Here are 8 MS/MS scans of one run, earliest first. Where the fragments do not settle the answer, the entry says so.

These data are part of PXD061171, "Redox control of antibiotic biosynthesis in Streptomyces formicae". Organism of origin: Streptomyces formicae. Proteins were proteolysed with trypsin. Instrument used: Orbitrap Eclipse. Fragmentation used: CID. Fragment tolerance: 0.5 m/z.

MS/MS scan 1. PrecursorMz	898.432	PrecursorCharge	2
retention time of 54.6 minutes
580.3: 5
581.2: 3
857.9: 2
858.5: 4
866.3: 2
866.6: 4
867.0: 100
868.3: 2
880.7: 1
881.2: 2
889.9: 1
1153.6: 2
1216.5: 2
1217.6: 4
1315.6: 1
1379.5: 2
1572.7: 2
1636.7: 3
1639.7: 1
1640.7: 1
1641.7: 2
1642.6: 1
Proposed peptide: (tmtpro)-LTNAYM(ox)SDAYNGR (60%)
Fragment annotation: y5+ (580.3); b5+ (867.0); b8+ (1216.5)

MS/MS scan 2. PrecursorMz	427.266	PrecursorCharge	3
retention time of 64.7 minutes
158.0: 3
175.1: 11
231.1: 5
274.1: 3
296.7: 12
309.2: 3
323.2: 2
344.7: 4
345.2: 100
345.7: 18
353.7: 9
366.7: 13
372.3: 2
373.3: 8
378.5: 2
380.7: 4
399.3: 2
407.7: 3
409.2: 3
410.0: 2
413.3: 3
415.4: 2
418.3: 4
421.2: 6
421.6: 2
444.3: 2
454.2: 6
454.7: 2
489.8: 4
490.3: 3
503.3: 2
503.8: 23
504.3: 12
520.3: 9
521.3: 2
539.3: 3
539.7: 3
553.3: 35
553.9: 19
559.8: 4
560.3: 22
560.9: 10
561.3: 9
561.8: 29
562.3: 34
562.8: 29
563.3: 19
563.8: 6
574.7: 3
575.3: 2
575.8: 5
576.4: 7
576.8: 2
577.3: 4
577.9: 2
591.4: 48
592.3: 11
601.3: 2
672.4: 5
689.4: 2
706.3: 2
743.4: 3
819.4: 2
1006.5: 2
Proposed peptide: (tmtpro)-RLDAFVVR (99%)
Molecular formula: C52[13C]7H99N15[15N]2O14; Explained intensity: 50%
Fragment annotation: y1-NH3+ (158.0); y1+ (175.1); b1++ (231.1); y2+ (274.1); y5++ (296.7); b3++ (345.2); y6++ (353.7); y3+ (373.3); b4++ (380.7); b5++ (454.2); b6++ (503.8); y4+ (520.3); y4+ isotope (521.3); b7++ (553.3); y5+ (591.4); y5+ isotope (592.3); b3-NH3+ (672.4); y6+ (706.3); b4-NH3+ (743.4); y7+ (819.4); b6+ (1006.5)

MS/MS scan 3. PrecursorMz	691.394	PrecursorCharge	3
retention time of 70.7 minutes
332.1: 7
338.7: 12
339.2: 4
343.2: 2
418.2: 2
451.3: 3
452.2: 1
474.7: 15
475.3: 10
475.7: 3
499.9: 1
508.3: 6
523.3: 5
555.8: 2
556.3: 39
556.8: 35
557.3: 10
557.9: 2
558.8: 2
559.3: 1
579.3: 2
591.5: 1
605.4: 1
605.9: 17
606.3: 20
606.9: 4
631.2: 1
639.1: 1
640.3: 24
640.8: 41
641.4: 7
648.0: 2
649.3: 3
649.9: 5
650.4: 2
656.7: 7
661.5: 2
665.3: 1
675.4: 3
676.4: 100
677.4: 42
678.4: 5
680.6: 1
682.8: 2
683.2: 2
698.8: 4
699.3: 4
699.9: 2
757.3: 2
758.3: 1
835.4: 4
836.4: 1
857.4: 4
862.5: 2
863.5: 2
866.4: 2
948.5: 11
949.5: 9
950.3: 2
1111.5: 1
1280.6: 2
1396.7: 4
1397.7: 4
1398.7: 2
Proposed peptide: (tmtpro)-M(ox)APGSALYVSVPAGK(tmtpro) (99%)
Molecular formula: C81[13C]14H156N18[15N]4O26S; Explained intensity: 50%
Fragment annotation: y4++ (338.7); y1+ (451.3); b7++ (474.7); y2+ (508.3); b2+ (523.3); b8++ (556.3); b9++ (605.9); b10-H2O++ (640.8); y4+ (676.4); b6+ (835.4); b6+ isotope (836.4); y6+ (862.5); b7+ (948.5); b8+ (1111.5); b11+ (1396.7)

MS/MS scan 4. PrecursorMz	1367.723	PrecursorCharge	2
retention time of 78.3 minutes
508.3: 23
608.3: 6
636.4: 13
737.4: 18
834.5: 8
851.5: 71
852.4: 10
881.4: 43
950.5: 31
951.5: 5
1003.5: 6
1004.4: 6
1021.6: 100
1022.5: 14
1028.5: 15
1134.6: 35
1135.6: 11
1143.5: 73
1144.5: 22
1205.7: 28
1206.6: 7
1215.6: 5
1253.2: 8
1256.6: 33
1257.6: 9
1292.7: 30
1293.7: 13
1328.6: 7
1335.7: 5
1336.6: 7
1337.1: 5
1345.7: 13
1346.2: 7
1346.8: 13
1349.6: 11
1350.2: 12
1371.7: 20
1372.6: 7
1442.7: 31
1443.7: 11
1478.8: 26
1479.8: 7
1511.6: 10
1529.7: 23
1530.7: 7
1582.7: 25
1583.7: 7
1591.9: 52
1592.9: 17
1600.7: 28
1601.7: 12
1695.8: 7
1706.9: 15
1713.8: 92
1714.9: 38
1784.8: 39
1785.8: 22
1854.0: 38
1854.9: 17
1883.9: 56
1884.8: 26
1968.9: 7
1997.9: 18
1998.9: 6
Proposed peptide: (tmtpro)-TTTGTDFDLDASAIAVNTQGK(tmtpro) (99%)
Molecular formula: C105[13C]14H194N26[15N]4O42; Explained intensity: 95%
Fragment annotation: y2+ (508.3); b3+ (608.3); y3+ (636.4); y4+ (737.4); y5-NH3+ (834.5); y5+ (851.5); y5+ isotope (852.4); b6+ (881.4); y6+ (950.5); y6+ isotope (951.5); y7-H2O+ (1003.5); y7-NH3+ (1004.4); y7+ (1021.6); y7+ isotope (1022.5); b7+ (1028.5); y8+ (1134.6); y8+ isotope (1135.6); b8+ (1143.5); b8+ isotope (1144.5); y9+ (1205.7); y9+ isotope (1206.6); b9+ (1256.6); b9+ isotope (1257.6); y10+ (1292.7); y10+ isotope (1293.7); y11-H2O+ (1345.7); y11-NH3+ (1346.8); b10+ (1371.7); b10+ isotope (1372.6); b11+ (1442.7); b11+ isotope (1443.7); y12+ (1478.8); y12+ isotope (1479.8); b12-H2O+ (1511.6); b12+ (1529.7); b12+ isotope (1530.7); b13-H2O+ (1582.7); b13-H2O+ isotope (1583.7); y13+ (1591.9); y13+ isotope (1592.9); b13+ (1600.7); b13+ isotope (1601.7); b14-H2O+ (1695.8); y14+ (1706.9); b14+ (1713.8); b14+ isotope (1714.9); b15+ (1784.8); b15+ isotope (1785.8); y15+ (1854.0); y15+ isotope (1854.9); b16+ (1883.9); b16+ isotope (1884.8); y16+ (1968.9); b17+ (1997.9); b17+ isotope (1998.9)

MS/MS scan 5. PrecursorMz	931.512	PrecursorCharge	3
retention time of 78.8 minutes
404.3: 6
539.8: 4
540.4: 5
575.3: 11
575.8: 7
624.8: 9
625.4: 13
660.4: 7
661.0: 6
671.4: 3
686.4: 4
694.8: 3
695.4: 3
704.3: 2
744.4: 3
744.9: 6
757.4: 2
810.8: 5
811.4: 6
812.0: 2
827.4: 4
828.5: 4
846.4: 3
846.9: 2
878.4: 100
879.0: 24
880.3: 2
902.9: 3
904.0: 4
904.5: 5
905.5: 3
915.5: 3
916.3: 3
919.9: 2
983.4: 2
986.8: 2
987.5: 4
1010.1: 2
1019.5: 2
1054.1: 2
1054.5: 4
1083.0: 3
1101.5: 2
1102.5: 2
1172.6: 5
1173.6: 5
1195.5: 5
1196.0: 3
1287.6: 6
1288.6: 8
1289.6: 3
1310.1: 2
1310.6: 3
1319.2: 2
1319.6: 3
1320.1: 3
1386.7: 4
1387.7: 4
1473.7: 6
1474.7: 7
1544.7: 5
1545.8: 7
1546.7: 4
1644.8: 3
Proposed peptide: (tmtpro)-VPVAVGHGGAVASVDADASAAGIEVLR (99%)
Molecular formula: C115[13C]7H203N33[15N]2O39; Explained intensity: 53%
Fragment annotation: b1+ (404.3); b9++ (539.8); b10++ (575.3); b11++ (624.8); b12++ (660.4); b4+ (671.4); y6+ (686.4); y7+ (757.4); b15++ (810.8); b6+ (827.4); y8+ (828.5); b16++ (846.4); y19-NH3++ (878.4); b17++ (904.0); y9+ (915.5); b21++ (1054.1); y11+ (1101.5); y12+ (1172.6); y13+ (1287.6); y14+ (1386.7); y14+ isotope (1387.7); y15+ (1473.7); y16+ (1544.7)

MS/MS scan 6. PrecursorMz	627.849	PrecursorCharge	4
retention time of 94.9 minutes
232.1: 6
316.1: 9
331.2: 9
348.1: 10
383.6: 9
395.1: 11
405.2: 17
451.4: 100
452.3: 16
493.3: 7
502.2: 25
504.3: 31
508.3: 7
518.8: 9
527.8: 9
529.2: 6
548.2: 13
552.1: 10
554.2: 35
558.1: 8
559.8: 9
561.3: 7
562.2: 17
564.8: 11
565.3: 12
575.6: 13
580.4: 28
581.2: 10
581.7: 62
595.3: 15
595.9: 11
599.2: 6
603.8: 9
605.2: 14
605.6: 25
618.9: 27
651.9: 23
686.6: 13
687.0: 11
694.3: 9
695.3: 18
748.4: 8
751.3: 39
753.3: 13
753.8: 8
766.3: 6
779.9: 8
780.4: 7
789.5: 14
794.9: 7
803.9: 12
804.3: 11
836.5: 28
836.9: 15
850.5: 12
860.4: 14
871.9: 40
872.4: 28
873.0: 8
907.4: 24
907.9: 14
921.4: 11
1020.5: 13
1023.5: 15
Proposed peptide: (tmtpro)-GGEIQLTDALQQLAADEK(tmtpro) (99%)
Molecular formula: C96[13C]14H184N24[15N]4O37; Explained intensity: 34%
Fragment annotation: y1+ (451.4); y1+ isotope (452.3); b3+ (548.2); y2+ (580.4); b9++ (595.3); y3+ (695.3); y4-H2O+ (748.4); y11++ (753.3); y4+ (766.3); b12++ (779.9); b5+ (789.5); y12-H2O++ (794.9); y12++ (803.9); b13++ (836.5); y13++ (860.4); b14++ (871.9); b15++ (907.9)

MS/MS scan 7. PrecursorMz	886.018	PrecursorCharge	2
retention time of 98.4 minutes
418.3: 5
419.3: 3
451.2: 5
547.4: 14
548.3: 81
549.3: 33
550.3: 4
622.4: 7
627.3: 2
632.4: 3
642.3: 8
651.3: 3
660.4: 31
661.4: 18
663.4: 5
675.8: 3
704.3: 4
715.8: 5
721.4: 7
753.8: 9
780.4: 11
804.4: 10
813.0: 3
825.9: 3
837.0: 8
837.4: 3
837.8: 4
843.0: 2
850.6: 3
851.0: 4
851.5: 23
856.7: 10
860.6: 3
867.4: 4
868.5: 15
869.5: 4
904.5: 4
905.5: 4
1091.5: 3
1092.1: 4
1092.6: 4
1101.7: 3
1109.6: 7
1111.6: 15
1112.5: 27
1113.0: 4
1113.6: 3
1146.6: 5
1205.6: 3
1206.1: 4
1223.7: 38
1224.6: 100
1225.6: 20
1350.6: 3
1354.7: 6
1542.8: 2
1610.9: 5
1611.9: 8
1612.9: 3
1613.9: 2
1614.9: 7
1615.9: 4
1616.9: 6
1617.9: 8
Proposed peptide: (tmtpro)-LELPFGFDPK(tmtpro) (99%)
Molecular formula: C73[13C]14H133N13[15N]4O21; Explained intensity: 59%
Fragment annotation: b1+ (418.3); y1+ (451.2); b2+ (547.4); y2+ (548.3); y2+ isotope (549.3); a3+ (632.4); b3-H2O+ (642.3); b3+ (660.4); b3+ isotope (661.4); y3+ (663.4); y5+ (867.4); b5+ (904.5); y7+ (1111.6); b8-H2O+ (1205.6); b8+ (1223.7); y8+ (1224.6); y8+ isotope (1225.6)

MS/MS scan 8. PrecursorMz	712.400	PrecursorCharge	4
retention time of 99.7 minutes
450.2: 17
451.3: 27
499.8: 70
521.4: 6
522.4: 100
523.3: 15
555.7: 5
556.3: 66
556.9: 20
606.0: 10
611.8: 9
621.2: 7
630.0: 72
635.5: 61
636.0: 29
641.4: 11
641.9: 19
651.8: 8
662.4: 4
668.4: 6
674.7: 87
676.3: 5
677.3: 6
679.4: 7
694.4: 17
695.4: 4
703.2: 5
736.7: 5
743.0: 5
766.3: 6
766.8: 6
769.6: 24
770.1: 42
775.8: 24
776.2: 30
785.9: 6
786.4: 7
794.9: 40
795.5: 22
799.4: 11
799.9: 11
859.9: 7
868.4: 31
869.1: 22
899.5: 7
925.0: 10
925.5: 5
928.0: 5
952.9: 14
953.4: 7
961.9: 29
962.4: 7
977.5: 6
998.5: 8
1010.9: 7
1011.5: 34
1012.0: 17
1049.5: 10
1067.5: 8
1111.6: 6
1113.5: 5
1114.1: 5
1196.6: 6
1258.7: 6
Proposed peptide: (tmtpro)-VDPPDAVLFPEEAAVVANSVAK(tmtpro) (90%)
Molecular formula: C117[13C]14H210N26[15N]4O39; Explained intensity: 36%
Fragment annotation: b6++ (450.2); y1+ (451.3); b7++ (499.8); y2+ (522.4); y2+ isotope (523.3); b9++ (630.0); b11++ (743.0); y13++ (794.9); y14++ (868.4); b6+ (899.5); y15++ (925.0); b15++ (928.0); b7+ (998.5); y18++ (1067.5); b8+ (1111.6); b9+ (1258.7)